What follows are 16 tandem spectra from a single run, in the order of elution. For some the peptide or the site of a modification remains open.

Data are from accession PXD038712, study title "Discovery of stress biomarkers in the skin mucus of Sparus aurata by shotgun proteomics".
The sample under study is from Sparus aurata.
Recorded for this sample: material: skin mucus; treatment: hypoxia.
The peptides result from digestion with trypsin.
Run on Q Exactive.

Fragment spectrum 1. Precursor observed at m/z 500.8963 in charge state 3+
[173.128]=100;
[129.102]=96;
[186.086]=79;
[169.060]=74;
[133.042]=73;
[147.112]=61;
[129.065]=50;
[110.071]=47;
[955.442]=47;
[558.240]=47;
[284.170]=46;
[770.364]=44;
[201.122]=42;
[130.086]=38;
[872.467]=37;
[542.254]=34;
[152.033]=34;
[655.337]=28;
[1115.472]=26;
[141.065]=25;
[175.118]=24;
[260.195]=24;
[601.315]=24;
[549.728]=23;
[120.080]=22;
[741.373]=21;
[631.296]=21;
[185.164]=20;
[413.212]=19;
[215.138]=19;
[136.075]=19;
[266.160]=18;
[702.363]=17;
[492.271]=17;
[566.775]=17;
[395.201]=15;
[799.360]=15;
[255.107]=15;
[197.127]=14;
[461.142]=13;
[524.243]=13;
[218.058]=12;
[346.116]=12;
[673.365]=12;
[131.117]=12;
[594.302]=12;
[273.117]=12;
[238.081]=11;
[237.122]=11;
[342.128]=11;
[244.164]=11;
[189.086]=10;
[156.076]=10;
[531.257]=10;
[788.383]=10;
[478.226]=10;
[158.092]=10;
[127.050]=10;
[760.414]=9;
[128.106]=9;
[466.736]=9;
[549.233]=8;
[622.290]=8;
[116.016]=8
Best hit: KEQDETDEHELK
Conf.: fair
Peak annotations: 110.071 -> imm H; 129.102 -> y1-H2O; 130.086 -> y1-NH3; 147.112 -> y1; 260.195 -> y2; 549.233 -> y9-H2O++; 549.728 -> y9-NH3++; 558.240 -> y9++; 655.337 -> y5; 770.364 -> y6; 1115.472 -> y9

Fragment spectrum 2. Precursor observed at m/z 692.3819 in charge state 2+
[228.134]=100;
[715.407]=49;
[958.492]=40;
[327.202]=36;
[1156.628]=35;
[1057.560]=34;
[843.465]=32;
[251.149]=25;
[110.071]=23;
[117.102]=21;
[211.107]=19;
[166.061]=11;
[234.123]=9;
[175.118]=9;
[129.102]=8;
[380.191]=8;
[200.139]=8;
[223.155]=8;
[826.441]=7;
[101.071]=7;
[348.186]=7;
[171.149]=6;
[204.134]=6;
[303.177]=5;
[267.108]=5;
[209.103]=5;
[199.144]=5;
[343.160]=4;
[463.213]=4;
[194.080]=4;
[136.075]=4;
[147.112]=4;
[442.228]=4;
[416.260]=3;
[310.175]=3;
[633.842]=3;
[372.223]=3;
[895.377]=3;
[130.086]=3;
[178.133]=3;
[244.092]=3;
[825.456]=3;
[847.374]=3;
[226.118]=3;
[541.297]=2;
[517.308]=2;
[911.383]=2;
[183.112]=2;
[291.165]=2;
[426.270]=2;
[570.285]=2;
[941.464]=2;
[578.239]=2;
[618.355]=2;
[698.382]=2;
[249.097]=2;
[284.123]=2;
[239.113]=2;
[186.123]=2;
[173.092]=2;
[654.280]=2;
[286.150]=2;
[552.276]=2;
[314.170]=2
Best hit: VQVVDQPTTIQR
Conf.: fair
Peak annotations: 101.071 -> imm Q; 171.149 -> int VV-CO; 175.118 -> y1; 199.144 -> int VV; 200.139 -> a2; 211.107 -> b2-NH3; 226.118 -> int QP; 228.134 -> b2; 244.092 -> int DQ; 286.150 -> y2-NH3; 303.177 -> y2; 310.175 -> b3-NH3; 314.170 -> int VVD; 327.202 -> b3; 343.160 -> int VDQ; 416.260 -> y3; 426.270 -> b4; 442.228 -> int QVVD; 517.308 -> y4; 541.297 -> b5; 618.355 -> y5; 633.842 -> y11-H2O++; 698.382 -> y6-NH3; 715.407 -> y6; 825.456 -> y7-H2O; 826.441 -> y7-NH3; 843.465 -> y7; 941.464 -> y8-NH3; 958.492 -> y8; 1057.560 -> y9; 1156.628 -> y10

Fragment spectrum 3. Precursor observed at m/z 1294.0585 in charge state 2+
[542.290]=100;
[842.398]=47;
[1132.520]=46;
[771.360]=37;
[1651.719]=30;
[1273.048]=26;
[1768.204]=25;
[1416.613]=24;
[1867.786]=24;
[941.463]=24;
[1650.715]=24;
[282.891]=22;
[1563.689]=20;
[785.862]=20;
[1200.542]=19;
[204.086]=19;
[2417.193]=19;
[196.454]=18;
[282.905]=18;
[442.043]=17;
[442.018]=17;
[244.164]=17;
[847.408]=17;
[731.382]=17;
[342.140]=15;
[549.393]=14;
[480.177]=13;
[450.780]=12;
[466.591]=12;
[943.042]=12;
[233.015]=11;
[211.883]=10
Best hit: SSSRN[+0.9840]STSESFSESGDVAGGDPNSPK
Conf.: tentative
Runners-up: SSSRNSTSESFSESGDVAGGDPNSPK at M+1 [tentative]
Peak annotations, taking the likeliest candidate: 244.164 -> y2; 542.290 -> y5; 771.360 -> y8; 842.398 -> y9; 941.463 -> y10; 1200.542 -> y13; 1416.613 -> y15; 1563.689 -> y16; 1650.715 -> y17; 1651.719 -> y17 isotope

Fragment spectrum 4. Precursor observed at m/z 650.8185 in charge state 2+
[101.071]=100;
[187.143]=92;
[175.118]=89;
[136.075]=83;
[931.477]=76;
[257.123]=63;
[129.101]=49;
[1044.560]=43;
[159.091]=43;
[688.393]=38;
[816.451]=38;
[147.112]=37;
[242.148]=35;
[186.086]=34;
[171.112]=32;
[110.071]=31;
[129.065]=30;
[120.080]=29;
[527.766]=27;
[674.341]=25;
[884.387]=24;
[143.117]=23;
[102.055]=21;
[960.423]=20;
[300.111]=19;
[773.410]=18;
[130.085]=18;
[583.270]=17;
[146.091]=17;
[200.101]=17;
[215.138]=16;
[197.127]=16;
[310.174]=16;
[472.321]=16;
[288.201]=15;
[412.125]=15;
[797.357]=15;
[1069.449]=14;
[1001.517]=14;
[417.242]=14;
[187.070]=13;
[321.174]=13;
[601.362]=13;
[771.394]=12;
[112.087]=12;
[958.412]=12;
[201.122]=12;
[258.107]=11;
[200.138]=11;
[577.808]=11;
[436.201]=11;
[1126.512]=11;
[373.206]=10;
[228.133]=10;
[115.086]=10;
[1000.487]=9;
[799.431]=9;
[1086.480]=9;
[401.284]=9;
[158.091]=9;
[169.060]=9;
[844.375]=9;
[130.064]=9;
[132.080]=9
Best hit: TIQNNFFDSSK
Conf.: fair
Peak annotations: 101.071 -> imm Q; 120.080 -> imm F; 129.101 -> y1-H2O; 130.085 -> y1-NH3; 147.112 -> y1; 187.143 -> a2; 197.127 -> b2-H2O; 215.138 -> b2; 321.174 -> y3; 436.201 -> y4; 583.270 -> y5; 844.375 -> y7; 958.412 -> y8; 1069.449 -> y9-NH3; 1086.480 -> y9

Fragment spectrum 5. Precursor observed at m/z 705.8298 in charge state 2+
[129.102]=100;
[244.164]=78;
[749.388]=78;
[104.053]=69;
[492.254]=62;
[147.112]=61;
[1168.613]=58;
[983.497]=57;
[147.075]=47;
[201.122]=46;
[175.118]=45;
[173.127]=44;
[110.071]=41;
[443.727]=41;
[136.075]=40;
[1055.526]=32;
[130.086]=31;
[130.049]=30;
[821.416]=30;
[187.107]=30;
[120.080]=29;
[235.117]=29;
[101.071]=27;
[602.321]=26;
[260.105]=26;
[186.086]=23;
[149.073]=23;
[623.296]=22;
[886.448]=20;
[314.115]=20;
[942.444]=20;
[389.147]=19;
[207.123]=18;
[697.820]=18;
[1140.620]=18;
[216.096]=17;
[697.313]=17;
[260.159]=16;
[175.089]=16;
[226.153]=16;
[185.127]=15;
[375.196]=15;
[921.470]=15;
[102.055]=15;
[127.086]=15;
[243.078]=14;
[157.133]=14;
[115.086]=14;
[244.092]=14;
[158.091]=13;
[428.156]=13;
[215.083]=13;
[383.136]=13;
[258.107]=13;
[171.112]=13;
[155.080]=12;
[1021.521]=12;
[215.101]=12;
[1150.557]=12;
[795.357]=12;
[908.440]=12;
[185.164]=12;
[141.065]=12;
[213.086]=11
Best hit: C[+39.9949]VANPHFQVAER
Conf.: fair
Peak annotations: 101.071 -> imm Q; 102.055 -> imm E; 110.071 -> imm H; 120.080 -> imm F; 158.091 -> y1-NH3; 175.118 -> y1; 215.083 -> a2; 243.078 -> b2; 314.115 -> b3; 375.196 -> y3; 428.156 -> b4; 443.727 -> y7++; 492.254 -> y8++; 602.321 -> y5; 697.313 -> p-NH3++; 697.820 -> p-NH3++ isotope; 749.388 -> y6; 886.448 -> y7; 983.497 -> y8; 1150.557 -> y10-H2O

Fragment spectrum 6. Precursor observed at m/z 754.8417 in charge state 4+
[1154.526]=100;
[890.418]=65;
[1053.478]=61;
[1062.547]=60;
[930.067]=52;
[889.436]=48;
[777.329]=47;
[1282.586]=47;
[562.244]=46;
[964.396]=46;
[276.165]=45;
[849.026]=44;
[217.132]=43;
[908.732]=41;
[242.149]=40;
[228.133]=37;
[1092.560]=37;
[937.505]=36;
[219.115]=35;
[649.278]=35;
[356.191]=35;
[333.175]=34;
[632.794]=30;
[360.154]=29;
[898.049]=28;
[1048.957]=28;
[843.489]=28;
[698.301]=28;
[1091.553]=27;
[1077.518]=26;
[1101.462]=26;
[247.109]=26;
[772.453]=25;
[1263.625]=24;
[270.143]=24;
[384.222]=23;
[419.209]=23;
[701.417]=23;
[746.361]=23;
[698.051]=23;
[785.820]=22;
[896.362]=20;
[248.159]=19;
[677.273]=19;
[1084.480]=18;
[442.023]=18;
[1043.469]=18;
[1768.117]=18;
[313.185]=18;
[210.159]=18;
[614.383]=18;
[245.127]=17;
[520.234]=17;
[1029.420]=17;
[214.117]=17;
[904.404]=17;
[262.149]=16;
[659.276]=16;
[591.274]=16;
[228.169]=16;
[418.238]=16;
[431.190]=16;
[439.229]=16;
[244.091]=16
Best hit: KVPFDASTLHQ[+0.9840]SDAM[+15.9949]AAQHGMVDGGDGEK
Conf.: tentative
Runners-up: KVPFDASTLHQSDAM[+15.9949]AAQHGMVDGGDGEK at M+1 [speculative]; KVPFDASTLHQSDAM[+15.9949]AAQ[+0.9840]HGMVDGGDGEK [speculative]
Peak annotations, taking the likeliest candidate: 210.159 -> b2-H2O; 228.133 -> b4-NH3++; 228.169 -> b2; 333.175 -> y3; 562.244 -> y6; 659.276 -> y7-H2O; 677.273 -> y7; 698.051 -> y27++++; 698.301 -> y27++++ isotope; 849.026 -> y25+++; 896.362 -> y18++; 898.049 -> y26+++; 964.396 -> y10; 1029.420 -> y20++; 1101.462 -> y11

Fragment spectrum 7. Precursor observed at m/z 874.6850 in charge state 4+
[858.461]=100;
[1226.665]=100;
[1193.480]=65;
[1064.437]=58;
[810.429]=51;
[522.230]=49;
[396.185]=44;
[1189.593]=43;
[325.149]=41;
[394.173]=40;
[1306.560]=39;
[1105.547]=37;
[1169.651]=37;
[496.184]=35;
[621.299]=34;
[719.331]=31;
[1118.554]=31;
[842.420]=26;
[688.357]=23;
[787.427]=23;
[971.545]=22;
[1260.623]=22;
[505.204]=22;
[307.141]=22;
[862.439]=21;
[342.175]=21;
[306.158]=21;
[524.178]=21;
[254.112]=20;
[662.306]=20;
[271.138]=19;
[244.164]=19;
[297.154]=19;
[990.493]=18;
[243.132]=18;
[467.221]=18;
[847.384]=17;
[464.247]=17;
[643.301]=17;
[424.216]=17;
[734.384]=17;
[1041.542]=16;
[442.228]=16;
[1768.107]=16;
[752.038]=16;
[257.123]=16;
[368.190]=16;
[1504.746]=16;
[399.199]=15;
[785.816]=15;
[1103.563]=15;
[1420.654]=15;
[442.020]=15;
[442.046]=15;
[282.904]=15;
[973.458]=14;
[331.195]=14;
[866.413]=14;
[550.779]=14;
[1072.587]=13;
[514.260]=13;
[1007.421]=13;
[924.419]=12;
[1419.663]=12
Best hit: QAAAAATQTIAAAQHAASSNRN[+0.9840]QAAQQQLVQSC[+57.0215]K at M+1
Conf.: speculative
Runners-up: QAAAAATQTIAAAQHAASSN[+0.9840]RNQAAQQQLVQSC[+57.0215]K at M+1 [speculative]; QAAAAATQTIAAAQ[+0.9840]HAASSNRNQAAQQQLVQSC[+57.0215]K at M+1 [speculative]; QAAAAATQTIAAAQHAASSNRNQAAQQQLVQSC[+57.0215]K at M+2 [speculative]
Peak annotations, taking the likeliest candidate: 254.112 -> b3-NH3; 271.138 -> b3; 307.141 -> y2; 325.149 -> b4-NH3; 342.175 -> b4; 394.173 -> y3; 396.185 -> b5-NH3; 399.199 -> int QAAQ; 467.221 -> b6-NH3; 505.204 -> y4-NH3; 522.230 -> y4; 550.779 -> y9-H2O++; 621.299 -> y5; 734.384 -> y6; 862.439 -> y7; 990.493 -> y8; 1118.554 -> y9; 1189.593 -> y10; 1260.623 -> y11

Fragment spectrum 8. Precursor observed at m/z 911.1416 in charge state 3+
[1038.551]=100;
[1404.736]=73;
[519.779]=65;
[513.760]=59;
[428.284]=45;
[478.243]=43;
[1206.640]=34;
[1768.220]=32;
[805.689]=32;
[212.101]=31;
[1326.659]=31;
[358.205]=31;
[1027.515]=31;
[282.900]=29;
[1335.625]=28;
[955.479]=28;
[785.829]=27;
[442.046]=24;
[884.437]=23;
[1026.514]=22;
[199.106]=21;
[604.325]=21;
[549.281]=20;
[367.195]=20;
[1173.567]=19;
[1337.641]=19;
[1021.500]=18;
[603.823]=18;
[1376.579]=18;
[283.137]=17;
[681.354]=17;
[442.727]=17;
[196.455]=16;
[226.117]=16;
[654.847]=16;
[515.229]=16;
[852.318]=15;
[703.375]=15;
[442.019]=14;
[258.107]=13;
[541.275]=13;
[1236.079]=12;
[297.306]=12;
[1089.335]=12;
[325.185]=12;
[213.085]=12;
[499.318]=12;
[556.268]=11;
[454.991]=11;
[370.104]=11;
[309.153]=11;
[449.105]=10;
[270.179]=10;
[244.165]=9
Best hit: KGALEAANEAAAASAPTPAPPQGSLTPNK at M+1
Conf.: good
Peak annotations: 199.106 -> int PT; 212.101 -> int PN; 226.117 -> int PQ; 283.137 -> int PQG; 358.205 -> y3; 367.195 -> int APTP; 442.727 -> b9++; 478.243 -> b10++; 513.760 -> b11++; 519.779 -> y10++; 549.281 -> b12++; 603.823 -> y12++; 604.325 -> y12++ isotope; 884.437 -> b9; 955.479 -> b10; 1026.514 -> b11; 1027.515 -> b23-H2O++; 1038.551 -> y10; 1206.640 -> y12; 1326.659 -> b15; 1404.736 -> y14

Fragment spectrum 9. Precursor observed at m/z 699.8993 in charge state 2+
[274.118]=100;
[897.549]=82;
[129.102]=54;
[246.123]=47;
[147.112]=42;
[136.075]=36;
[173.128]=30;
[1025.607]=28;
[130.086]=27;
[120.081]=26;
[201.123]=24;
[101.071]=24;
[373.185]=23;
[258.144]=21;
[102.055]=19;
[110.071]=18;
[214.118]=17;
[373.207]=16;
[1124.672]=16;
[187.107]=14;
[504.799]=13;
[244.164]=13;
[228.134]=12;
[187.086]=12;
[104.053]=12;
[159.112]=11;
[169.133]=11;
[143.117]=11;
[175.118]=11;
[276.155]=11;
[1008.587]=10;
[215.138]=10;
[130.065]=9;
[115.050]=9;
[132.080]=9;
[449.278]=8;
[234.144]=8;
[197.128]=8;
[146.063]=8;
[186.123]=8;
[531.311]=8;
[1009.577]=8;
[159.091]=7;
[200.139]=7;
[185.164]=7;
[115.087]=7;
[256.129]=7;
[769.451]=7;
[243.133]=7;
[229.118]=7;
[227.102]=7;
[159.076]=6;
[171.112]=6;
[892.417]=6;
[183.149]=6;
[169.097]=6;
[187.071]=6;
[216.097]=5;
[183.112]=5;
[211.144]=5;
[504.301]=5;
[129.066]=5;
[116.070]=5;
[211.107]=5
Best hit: SWVQPLRPLSSK at M+1
Conf.: firm
Peak annotations: 101.071 -> imm Q; 129.102 -> y1-H2O; 130.086 -> y1-NH3; 147.112 -> y1; 159.091 -> imm W; 173.128 -> int LS-CO; 183.112 -> int LS-H2O; 183.149 -> int PL-CO; 200.139 -> int VQ-CO; 201.123 -> int LS; 211.144 -> int PL; 228.134 -> int VQ; 234.144 -> y2; 246.123 -> a2; 274.118 -> b2; 373.185 -> b3; 449.278 -> y8++; 504.301 -> y9-H2O++; 504.799 -> y9-NH3++; 531.311 -> y5; 897.549 -> y8; 1008.587 -> y9-NH3; 1025.607 -> y9; 1124.672 -> y10

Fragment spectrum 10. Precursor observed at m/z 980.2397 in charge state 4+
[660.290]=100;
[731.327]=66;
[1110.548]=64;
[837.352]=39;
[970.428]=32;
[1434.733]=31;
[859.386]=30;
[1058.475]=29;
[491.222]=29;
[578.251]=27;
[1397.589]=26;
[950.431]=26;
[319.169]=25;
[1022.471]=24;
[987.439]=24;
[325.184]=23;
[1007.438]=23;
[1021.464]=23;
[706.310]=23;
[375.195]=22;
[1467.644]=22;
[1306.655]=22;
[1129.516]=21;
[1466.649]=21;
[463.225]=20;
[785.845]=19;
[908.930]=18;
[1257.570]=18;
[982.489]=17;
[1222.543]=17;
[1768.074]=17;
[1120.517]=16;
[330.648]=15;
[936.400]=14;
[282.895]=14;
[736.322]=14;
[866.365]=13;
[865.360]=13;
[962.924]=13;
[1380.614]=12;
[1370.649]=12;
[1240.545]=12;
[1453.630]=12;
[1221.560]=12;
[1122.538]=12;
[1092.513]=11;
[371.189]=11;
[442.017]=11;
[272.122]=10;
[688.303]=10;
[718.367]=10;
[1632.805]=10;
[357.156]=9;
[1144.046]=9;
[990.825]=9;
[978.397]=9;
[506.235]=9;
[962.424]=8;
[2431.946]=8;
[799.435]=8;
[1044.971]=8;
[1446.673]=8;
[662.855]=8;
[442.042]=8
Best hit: TSTVVTQHQQPVQPTPMQNRSSILQAAQQAPEDSGR at M+2
Conf.: fair
Runners-up: TSTVVTQHQQPVQPTPMQN[+0.9840]RSSILQAAQQAPEDSGR at M+1 [speculative]
Peak annotations, taking the likeliest candidate: 272.122 -> b3-H2O; 319.169 -> y3; 325.184 -> int QPV; 330.648 -> y6++; 357.156 -> y7-H2O++; 371.189 -> b4-H2O; 660.290 -> y6; 731.327 -> y7; 859.386 -> y8; 970.428 -> y9-NH3; 982.489 -> b9; 987.439 -> y9; 1058.475 -> y10; 1110.548 -> b10; 1129.516 -> y11; 1240.545 -> y12-NH3; 1257.570 -> y12; 1306.655 -> b12; 1370.649 -> y13; 1434.733 -> b13; 1632.805 -> b15

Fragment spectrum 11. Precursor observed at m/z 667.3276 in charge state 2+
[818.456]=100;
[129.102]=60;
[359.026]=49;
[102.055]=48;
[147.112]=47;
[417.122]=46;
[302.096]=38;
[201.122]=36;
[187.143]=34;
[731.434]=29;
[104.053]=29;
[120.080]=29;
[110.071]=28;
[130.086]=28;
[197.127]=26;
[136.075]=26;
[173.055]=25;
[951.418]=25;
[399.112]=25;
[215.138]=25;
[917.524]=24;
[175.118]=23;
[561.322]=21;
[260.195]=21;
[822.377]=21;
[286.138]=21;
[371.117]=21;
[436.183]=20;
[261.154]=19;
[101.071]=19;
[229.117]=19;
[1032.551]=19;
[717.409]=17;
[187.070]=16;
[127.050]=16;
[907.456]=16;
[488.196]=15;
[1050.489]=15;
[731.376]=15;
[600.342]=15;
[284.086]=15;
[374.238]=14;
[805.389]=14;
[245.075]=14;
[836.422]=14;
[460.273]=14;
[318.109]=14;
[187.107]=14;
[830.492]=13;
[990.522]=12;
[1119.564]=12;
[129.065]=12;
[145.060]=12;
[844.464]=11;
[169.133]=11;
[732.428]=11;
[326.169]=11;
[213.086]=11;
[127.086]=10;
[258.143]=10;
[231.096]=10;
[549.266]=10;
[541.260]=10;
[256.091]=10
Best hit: N[+0.9840]GEDVSGLTAELK
Conf.: firm
Peak annotations: 102.055 -> imm E; 129.102 -> y1-H2O; 130.086 -> y1-NH3; 145.060 -> a2; 147.112 -> y1; 173.055 -> b2; 258.143 -> int SGL; 260.195 -> y2; 284.086 -> b3-H2O; 302.096 -> b3; 399.112 -> b4-H2O; 417.122 -> b4; 460.273 -> y4; 561.322 -> y5; 818.456 -> y8; 917.524 -> y9; 1032.551 -> y10

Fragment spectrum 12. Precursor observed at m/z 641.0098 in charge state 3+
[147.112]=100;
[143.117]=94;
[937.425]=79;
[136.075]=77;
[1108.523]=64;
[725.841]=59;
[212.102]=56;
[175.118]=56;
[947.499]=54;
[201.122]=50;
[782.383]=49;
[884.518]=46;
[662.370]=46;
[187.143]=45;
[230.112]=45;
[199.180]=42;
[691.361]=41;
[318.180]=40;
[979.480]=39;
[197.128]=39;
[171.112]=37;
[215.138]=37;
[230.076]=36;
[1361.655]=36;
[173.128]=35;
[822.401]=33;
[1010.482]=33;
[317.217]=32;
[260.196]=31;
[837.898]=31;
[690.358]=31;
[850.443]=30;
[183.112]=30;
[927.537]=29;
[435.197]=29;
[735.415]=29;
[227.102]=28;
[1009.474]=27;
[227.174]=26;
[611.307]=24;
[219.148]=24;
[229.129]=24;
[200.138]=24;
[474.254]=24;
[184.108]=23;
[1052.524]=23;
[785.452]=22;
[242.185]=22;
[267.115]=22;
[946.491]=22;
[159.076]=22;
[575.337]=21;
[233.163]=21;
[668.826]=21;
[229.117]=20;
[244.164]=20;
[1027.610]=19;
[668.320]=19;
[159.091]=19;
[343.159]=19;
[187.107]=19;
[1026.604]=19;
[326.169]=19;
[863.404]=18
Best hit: GLFLKPEVVDC[+57.0215]SSVELK at M+1
Conf.: firm
Peak annotations: 143.117 -> a2; 147.112 -> y1; 171.112 -> b2; 242.185 -> y2-H2O; 260.196 -> y2; 318.180 -> b3; 326.169 -> int PEV; 575.337 -> y5; 662.370 -> y6; 785.452 -> b7; 822.401 -> y7; 884.518 -> b8; 937.425 -> y8; 1361.655 -> y12

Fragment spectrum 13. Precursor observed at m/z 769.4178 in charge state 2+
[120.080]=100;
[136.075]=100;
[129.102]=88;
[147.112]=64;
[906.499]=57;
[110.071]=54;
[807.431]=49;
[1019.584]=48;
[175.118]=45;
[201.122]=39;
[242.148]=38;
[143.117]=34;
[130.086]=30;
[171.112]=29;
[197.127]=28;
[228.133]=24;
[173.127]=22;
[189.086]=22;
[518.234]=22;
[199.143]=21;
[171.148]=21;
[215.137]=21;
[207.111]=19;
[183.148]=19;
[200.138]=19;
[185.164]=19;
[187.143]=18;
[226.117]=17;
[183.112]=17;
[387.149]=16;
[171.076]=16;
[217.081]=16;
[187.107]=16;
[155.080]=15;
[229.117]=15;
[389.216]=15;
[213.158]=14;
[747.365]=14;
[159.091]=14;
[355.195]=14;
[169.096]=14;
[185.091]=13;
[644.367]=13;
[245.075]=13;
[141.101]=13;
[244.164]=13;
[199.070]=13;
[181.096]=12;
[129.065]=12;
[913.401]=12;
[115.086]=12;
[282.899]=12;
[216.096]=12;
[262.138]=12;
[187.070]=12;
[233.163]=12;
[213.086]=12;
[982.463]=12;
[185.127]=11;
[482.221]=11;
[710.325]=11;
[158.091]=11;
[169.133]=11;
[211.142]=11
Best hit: TSESLLVYQELVR at M+1
Conf.: firm
Peak annotations: 136.075 -> imm Y; 158.091 -> y1-NH3; 171.076 -> b2-H2O; 175.118 -> y1; 189.086 -> b2; 387.149 -> b4-H2O; 644.367 -> y5; 807.431 -> y6; 906.499 -> y7; 1019.584 -> y8

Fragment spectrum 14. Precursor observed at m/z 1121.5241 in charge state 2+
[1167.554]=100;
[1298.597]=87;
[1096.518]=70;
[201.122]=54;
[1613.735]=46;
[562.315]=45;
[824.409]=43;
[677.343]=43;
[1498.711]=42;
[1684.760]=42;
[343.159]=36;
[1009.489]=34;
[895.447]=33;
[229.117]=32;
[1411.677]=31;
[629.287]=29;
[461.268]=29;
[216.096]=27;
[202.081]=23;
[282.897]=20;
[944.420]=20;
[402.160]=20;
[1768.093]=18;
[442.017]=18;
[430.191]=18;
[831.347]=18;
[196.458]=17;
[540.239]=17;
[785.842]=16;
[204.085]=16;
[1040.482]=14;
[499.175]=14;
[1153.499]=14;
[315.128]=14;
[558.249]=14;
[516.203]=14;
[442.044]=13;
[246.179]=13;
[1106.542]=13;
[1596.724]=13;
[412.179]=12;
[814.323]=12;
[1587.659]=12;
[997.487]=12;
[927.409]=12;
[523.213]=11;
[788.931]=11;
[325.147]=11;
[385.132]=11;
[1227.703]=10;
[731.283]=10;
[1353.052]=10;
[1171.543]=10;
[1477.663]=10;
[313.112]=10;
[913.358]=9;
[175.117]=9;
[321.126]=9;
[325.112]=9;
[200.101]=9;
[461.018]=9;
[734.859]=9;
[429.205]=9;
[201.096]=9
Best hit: DLNSQADSLMASNAFDTSQVK
Conf.: fair
Peak annotations: 200.101 -> int QA; 201.122 -> a2; 202.081 -> int NS; 216.096 -> int SQ; 229.117 -> b2; 246.179 -> y2; 315.128 -> int QAD; 325.147 -> b3-H2O; 343.159 -> b3; 402.160 -> int SQAD; 412.179 -> b4-H2O; 430.191 -> b4; 461.268 -> y4; 540.239 -> b5-H2O; 558.249 -> b5; 562.315 -> y5; 629.287 -> b6; 677.343 -> y6; 814.323 -> b8-NH3; 824.409 -> y7; 831.347 -> b8; 895.447 -> y8; 944.420 -> b9; 1009.489 -> y9; 1096.518 -> y10; 1167.554 -> y11; 1298.597 -> y12; 1411.677 -> y13; 1498.711 -> y14; 1596.724 -> y15-NH3; 1613.735 -> y15; 1684.760 -> y16

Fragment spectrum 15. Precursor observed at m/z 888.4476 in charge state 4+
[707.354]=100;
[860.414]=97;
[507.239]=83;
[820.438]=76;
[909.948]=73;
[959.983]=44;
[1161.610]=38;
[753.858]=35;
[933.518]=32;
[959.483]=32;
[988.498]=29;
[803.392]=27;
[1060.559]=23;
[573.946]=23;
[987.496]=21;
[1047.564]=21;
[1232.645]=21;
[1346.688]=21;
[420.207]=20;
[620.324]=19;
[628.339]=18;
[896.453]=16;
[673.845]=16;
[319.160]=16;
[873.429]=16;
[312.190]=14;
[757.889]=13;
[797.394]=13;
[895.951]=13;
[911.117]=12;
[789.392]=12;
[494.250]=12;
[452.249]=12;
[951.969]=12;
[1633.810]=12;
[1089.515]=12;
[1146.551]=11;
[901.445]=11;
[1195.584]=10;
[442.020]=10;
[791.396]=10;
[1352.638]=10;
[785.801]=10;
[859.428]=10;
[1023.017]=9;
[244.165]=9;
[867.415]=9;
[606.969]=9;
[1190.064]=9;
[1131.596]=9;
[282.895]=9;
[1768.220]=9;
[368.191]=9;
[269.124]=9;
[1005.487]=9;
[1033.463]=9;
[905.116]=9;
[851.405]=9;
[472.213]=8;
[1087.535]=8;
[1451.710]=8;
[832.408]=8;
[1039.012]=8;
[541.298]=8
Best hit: TPLSAAAHTHPVYC[+57.0215]VNVVGTQN[+0.9840]ANNLISISTDGK
Conf.: fair
Runners-up: TPLSAAAHTHPVYC[+57.0215]VNVVGTQ[+0.9840]NANNLISISTDGK [speculative]; TPLSAAAHTHPVYC[+57.0215]VNVVGTQNANNLISISTDGK at M+1 [speculative]
Peak annotations, taking the likeliest candidate: 312.190 -> b3; 319.160 -> y3; 420.207 -> y4; 452.249 -> b5-H2O; 494.250 -> b10++; 507.239 -> y5; 541.298 -> b6; 573.946 -> b16+++; 606.969 -> b17+++; 620.324 -> y6; 673.845 -> b13++; 707.354 -> y7; 753.858 -> b14++; 797.394 -> b23+++; 803.392 -> b15++; 820.438 -> y8; 851.405 -> b16-H2O++; 860.414 -> b16++; 901.445 -> b17-NH3++; 909.948 -> b17++; 911.117 -> b26+++; 933.518 -> y9; 959.483 -> b18++; 959.983 -> b18++ isotope; 987.496 -> b10; 1023.017 -> y20++; 1047.564 -> y10; 1161.610 -> y11; 1195.584 -> b23++; 1232.645 -> y12; 1346.688 -> b13; 1633.810 -> y16

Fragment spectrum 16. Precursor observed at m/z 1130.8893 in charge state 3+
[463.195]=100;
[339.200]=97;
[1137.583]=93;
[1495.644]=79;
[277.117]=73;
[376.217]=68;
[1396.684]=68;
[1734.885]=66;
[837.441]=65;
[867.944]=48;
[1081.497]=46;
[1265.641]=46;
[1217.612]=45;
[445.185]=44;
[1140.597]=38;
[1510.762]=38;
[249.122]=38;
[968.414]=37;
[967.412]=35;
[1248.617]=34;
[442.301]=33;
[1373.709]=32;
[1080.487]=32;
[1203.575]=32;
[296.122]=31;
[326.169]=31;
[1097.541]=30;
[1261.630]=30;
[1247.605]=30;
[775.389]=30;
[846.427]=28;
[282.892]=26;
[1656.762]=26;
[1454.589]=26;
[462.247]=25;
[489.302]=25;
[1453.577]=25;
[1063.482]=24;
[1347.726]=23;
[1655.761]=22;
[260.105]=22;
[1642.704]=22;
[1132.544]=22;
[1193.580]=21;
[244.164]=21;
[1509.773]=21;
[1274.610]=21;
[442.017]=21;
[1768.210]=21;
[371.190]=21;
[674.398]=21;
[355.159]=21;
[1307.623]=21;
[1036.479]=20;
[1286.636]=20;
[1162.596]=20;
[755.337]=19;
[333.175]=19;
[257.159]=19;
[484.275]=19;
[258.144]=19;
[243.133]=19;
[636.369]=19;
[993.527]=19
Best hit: EFWLPDTFGYSAQLPQIMQGSGVSNFLTQK at M+1
Conf.: good
Peak annotations: 249.122 -> a2; 257.159 -> y2-H2O; 258.144 -> y2-NH3; 260.105 -> int MQ; 277.117 -> b2; 326.169 -> int LPD; 339.200 -> int QLP; 376.217 -> y3; 445.185 -> b3-H2O; 463.195 -> b3; 489.302 -> y4; 636.369 -> y5; 837.441 -> y7; 867.944 -> y16++; 993.527 -> y9; 1036.479 -> b8; 1137.583 -> y11; 1248.617 -> y12-NH3; 1265.641 -> y12; 1396.684 -> y13; 1509.773 -> y14; 1655.761 -> b14; 1656.762 -> b14 isotope; 1734.885 -> y16